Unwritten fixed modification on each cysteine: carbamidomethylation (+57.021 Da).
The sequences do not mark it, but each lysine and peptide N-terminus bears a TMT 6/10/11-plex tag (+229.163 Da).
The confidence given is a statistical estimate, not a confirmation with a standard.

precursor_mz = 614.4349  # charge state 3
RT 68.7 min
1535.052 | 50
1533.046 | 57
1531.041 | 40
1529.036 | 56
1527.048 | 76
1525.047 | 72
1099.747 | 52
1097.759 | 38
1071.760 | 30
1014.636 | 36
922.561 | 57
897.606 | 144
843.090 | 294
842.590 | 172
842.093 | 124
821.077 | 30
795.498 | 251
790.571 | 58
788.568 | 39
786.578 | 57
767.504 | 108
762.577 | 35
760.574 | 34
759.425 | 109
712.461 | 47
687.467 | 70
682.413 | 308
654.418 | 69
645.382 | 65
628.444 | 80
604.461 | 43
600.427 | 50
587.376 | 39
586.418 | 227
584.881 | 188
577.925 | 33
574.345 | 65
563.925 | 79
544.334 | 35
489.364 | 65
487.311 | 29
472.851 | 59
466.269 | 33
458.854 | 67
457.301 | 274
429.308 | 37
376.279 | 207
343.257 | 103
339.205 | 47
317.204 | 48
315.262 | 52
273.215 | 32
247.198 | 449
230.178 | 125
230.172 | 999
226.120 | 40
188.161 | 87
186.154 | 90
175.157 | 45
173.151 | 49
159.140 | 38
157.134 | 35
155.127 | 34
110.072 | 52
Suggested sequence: KKPLTPLK
Confidence: fairly high
Modified residues: only the fixed ones
Calculated monoisotopic mass: 1840.2685 Da
Intensity explained: 29%
Cleavages seen: 5 of 7
Fragment matches:
1535.052 | 50 unassigned
1533.046 | 57 unassigned
1531.041 | 40 unassigned
1529.036 | 56 unassigned
1527.048 | 76 unassigned
1525.047 | 72 unassigned
1099.747 | 52 unassigned
1097.759 | 38 unassigned
1071.760 | 30 unassigned
1014.636 | 36 unassigned
922.561 | 57 unassigned
897.606 | 144 y6
843.090 | 294 unassigned
842.590 | 172 unassigned
842.093 | 124 unassigned
821.077 | 30 unassigned
795.498 | 251 unassigned
790.571 | 58 unassigned
788.568 | 39 unassigned
786.578 | 57 unassigned
767.504 | 108 unassigned
762.577 | 35 unassigned
760.574 | 34 unassigned
759.425 | 109 unassigned
712.461 | 47 unassigned
687.467 | 70 y4
682.413 | 308 unassigned
654.418 | 69 unassigned
645.382 | 65 unassigned
628.444 | 80 b5(2+)
604.461 | 43 unassigned
600.427 | 50 unassigned
587.376 | 39 unassigned
586.418 | 227 y3
584.881 | 188 unassigned
577.925 | 33 b4(2+)
574.345 | 65 unassigned
563.925 | 79 unassigned
544.334 | 35 unassigned
489.364 | 65 y2
487.311 | 29 unassigned
472.851 | 59 b2(2+)
466.269 | 33 unassigned
458.854 | 67 unassigned
457.301 | 274 unassigned
429.308 | 37 unassigned
376.279 | 207 y1
343.257 | 103 unassigned
339.205 | 47 unassigned
317.204 | 48 unassigned
315.262 | 52 unassigned
273.215 | 32 unassigned
247.198 | 449 unassigned
230.178 | 125 unassigned
230.172 | 999 whole tag
226.120 | 40 unassigned
188.161 | 87 unassigned
186.154 | 90 unassigned
175.157 | 45 unassigned
173.151 | 49 unassigned
159.140 | 38 unassigned
157.134 | 35 unassigned
155.127 | 34 unassigned
110.072 | 52 unassigned

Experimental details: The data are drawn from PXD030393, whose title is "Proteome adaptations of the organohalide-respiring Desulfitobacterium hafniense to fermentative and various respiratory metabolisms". The biological material was derived from Desulfitobacterium hafniense DCB-2. Sample details: strain: DCB-2; material: cells; extract: OFF-Gel peptide fraction; fraction: 12. The peptides come from proteins digested with trypsin. The peptide ions were fragmented by HCD; the mass spectrometer was Orbitrap Fusion Lumos.